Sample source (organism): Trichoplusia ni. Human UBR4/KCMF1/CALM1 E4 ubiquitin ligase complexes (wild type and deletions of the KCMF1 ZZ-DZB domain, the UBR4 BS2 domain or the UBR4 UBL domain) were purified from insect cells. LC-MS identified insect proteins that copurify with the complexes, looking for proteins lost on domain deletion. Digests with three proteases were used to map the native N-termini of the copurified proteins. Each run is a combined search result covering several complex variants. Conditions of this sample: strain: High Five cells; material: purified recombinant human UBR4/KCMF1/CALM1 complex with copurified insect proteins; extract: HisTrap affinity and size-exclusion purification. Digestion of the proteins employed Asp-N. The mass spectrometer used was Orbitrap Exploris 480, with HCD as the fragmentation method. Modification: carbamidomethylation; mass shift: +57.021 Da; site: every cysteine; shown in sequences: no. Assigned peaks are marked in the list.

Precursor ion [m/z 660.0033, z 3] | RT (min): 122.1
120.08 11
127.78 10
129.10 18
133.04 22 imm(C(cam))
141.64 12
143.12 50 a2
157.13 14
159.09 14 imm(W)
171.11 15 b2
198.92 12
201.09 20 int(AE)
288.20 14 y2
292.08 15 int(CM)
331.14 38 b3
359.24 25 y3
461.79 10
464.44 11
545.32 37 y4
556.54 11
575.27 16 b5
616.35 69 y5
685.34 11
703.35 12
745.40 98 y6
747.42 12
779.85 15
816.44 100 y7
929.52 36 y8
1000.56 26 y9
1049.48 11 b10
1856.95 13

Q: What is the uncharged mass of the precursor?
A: Multiplying (m/z − 1.00728) by 3 gives a neutral mass of 1976.988 Da.

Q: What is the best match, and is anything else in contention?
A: AVCMLSNTTAIAEAWARL
ID confidence: 99%

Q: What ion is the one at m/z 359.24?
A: At m/z 359.24: y3, corresponding to the last 3 residues (ARL), charge 1+.

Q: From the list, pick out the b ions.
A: b2, b3, b5 and b10.